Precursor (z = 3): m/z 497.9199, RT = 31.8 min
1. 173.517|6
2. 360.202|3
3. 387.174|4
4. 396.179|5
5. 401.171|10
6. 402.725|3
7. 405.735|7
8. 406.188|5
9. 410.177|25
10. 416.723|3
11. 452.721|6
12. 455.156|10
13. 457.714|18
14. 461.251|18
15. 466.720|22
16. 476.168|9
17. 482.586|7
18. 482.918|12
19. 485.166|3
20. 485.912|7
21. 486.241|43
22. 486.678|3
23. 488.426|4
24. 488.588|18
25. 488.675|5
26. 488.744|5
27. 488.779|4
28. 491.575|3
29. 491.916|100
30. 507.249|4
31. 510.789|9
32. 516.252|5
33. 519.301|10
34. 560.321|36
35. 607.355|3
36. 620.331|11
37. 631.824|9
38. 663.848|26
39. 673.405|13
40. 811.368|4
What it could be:
* (fo)-HSSDINHLVTQGR - 0.80
Measured neutral mass: 1490.738 Da
Annotated peaks:
m/z 360.20: y3
m/z 401.17: b7-H2O++
m/z 405.74: y7++
m/z 410.18: b7++
m/z 455.16: b4
m/z 457.71: b8-H2O++
m/z 461.25: y4
m/z 466.72: b8++
m/z 491.92: precursor-H2O+++
m/z 507.25: b9-H2O++
m/z 510.79: y9-NH3++
m/z 516.25: b9++
m/z 519.30: y9++
m/z 560.32: y5
m/z 620.33: y11++
m/z 663.85: y12++
m/z 673.41: y6

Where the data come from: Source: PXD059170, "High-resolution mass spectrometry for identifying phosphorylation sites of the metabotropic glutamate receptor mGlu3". The sample originates from Homo sapiens. The sample: strain: HEK293F; material: purified mGlu3-beta-arrestin1-scFv30 protein complex; genotype: co-expression of FLAG-mGlu3, beta-arrestin1-scFv30 and GRK2; medium: SMM293-TII expression medium; time: 48 h post-transfection; extract: Fe-NTA phosphopeptide enrichment of tryptic digest. Protein cleavage by trypsin. Measured on Orbitrap Fusion (CID).